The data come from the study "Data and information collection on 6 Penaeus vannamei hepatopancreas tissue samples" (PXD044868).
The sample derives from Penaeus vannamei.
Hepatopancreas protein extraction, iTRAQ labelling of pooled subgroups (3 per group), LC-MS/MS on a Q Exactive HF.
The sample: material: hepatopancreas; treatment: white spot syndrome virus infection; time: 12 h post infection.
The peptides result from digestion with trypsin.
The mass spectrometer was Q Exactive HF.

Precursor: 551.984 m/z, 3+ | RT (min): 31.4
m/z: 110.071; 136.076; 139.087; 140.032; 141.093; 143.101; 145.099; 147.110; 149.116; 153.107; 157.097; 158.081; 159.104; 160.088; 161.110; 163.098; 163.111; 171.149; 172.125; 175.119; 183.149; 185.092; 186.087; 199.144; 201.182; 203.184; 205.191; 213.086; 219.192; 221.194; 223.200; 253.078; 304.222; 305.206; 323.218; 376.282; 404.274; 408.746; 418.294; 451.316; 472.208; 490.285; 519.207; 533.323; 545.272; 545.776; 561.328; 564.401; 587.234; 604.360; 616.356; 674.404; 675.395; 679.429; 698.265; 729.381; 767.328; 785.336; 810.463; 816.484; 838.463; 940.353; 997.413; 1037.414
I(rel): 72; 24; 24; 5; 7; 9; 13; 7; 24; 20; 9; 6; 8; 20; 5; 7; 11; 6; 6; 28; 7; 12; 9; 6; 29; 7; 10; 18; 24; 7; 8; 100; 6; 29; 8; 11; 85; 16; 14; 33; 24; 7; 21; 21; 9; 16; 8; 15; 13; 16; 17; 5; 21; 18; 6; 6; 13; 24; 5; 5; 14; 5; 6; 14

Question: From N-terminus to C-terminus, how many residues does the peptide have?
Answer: Peptide length = 9 residues.

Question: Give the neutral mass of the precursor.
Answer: Subtract 1.00728 from the m/z and multiply the result by 3: 1652.930 Da.

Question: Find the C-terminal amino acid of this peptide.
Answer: Lysine [K].

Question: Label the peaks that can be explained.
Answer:
451.316 → y1
564.401 → y2
679.429 → y3
816.484 → y4
408.746 → y4^2
490.285 → y5^2
418.294 → b1
533.323 → b2
604.360 → b3
675.395 → b4
838.463 → b5
545.776 → b7^2
810.463 → a5
110.071 → immonium H
136.076 → immonium Y

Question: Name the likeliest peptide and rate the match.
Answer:
1. [iTRAQ8plex]-LN[Deamidated]AAYHDLK[iTRAQ8plex] [99%]

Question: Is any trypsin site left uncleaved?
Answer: It has none.

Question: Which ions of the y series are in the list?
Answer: y1, y2, y3, y4 and y5.

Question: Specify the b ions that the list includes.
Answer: b1, b2, b3, b4, b5 and b7.